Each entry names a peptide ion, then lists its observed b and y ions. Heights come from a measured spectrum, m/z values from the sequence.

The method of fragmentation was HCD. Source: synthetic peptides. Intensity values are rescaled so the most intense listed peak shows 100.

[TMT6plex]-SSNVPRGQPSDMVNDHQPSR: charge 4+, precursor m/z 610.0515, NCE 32
175.119	5	y1
312.664	26	y5++
359.204	47	y3
370.178	5	y6++
427.199	11	y7++
476.733	5	y8++
487.262	16	y4
518.277	5	b3
528.293	16	b8++
542.254	21	y9++
624.321	21	y5
650.981	11	b16+++
677.849	100	b11++
693.667	21	b17+++
739.348	11	y6
743.370	53	b12++
792.904	21	b13++
849.925	11	b14++
853.391	21	y7
907.439	32	b15++

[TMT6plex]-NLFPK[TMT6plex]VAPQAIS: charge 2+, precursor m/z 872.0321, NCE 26
344.213	3	b1
457.297	7	b2
515.282	13	y5
579.376	9	b6++
586.320	3	y6
604.366	19	b3
614.895	26	b7++
663.421	2	b8++
727.450	21	b9++
762.969	56	b10++
819.511	100	b11++
1058.676	2	b5
1139.699	19	y9
1157.745	6	b6
1228.782	19	b7
1286.767	6	y10
1399.851	3	y11

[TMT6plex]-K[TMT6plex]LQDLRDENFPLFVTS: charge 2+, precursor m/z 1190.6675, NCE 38
207.098	13	y2
587.428	52	b1
663.371	5	y6
700.512	12	b2
728.930	12	b8++
785.951	32	b9++
828.571	10	b3
859.486	33	b10++
908.012	47	b11++
943.598	100	b4
964.554	69	b12++
1038.088	57	b13++
1087.622	11	b14++
1138.146	6	b15++
1327.810	4	b7
1437.737	42	y12

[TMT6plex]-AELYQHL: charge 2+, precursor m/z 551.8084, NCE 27
269.161	66	y2
301.207	1	b1
397.219	4	y3
430.250	6	b2
486.261	80	b6++
560.283	2	y4
673.367	2	y5
706.397	29	b4
834.456	100	b5

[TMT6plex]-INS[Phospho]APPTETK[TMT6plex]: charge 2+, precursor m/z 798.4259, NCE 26
343.254	30	b1
376.276	28	y1
451.263	10	y6++
457.297	21	b2
477.323	20	y2
606.366	6	y3
695.333	5	b4
804.466	13	y5
901.519	100	y6
972.556	33	y7

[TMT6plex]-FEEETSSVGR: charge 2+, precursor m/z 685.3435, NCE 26
175.119	76	y1
232.140	14	y2
331.209	8	y3
377.239	69	b1
418.241	11	y4
505.273	16	y5
506.281	82	b2
606.321	95	y6
635.324	63	b3
735.363	67	y7
764.366	100	b4
864.406	67	y8
865.414	43	b5
952.446	25	b6
993.448	72	y9
1039.478	50	b7
1138.547	36	b8
1195.568	54	b9

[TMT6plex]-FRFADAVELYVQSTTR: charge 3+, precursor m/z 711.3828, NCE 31
175.119	16	y1
267.173	3	b2++
276.167	2	y2
346.190	2	y6++
376.226	3	b4++
377.214	4	y3
427.722	2	y7++
433.740	100	b5++
464.246	18	y4
469.258	18	b6++
518.792	20	b7++
583.314	82	b8++
592.305	33	y5
639.856	61	b9++
691.373	43	y6
721.388	37	b10++
770.922	19	b11++
834.951	9	b12++
854.437	48	y7
866.472	6	b5
878.467	5	b13++
937.509	6	b6
967.521	29	y8
979.515	5	b15++
1036.578	6	b7
1096.563	22	y9
1165.620	16	b8
1195.632	6	y10
1266.669	42	y11
1278.704	8	b9
1441.768	3	b10

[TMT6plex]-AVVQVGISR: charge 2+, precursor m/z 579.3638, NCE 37
175.119	50	y1
262.151	10	y2
301.207	49	b1
375.235	3	y3
400.276	47	b2
432.257	15	y4
499.344	52	b3
531.325	15	y5
627.403	100	b4
659.383	29	y6
726.471	31	b5
758.452	45	y7
783.493	98	b6
857.520	54	y8
896.577	20	b7

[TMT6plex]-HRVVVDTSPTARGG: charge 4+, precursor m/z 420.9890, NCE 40
133.061	1	y2
241.161	3	b4+++
262.169	12	b2++
279.653	10	y6++
289.162	3	y3
311.703	7	b3++
360.199	21	y4
361.237	24	b4++
367.229	3	b1
410.771	15	b5++
461.247	41	y5
468.285	100	b6++
518.809	6	b7++
558.299	34	y6
562.325	1	b8++
622.399	1	b3
721.467	2	b4
820.535	1	b5
935.562	2	b6

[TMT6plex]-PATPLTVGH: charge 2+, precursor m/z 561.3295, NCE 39
156.077	100	y1
213.098	85	y2
312.167	12	y3
398.260	25	b2
413.214	6	y4
499.308	81	b3
623.351	6	y6
709.445	35	b5
810.492	41	b6
909.561	8	b7
966.582	15	b8

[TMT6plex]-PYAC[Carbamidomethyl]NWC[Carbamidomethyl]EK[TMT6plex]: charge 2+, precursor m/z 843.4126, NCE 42
327.223	8	b1
376.276	93	y1
490.286	100	b2
505.318	32	y2
561.323	48	b3
665.349	54	y3
721.354	38	b4
835.397	53	b5
851.428	25	y4
965.471	15	y5
1021.476	12	b6
1125.502	11	y6
1196.539	8	y7

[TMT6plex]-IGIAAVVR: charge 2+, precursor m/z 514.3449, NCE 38
175.119	100	y1
258.169	2	y5++
274.187	6	y2
343.254	26	b1
373.256	2	y3
400.276	14	b2
444.293	4	y4
513.360	19	b3
515.330	12	y5
584.397	33	b4
628.414	4	y6
655.434	66	b5
685.436	38	y7
754.502	36	b6
853.571	10	b7

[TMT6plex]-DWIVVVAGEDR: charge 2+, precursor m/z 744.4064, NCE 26
175.119	100	y1
290.146	61	y2
345.197	81	b1
476.210	10	y4
531.276	52	b2
547.247	16	y5
644.361	58	b3
646.315	19	y6
743.429	68	b4
745.384	35	y7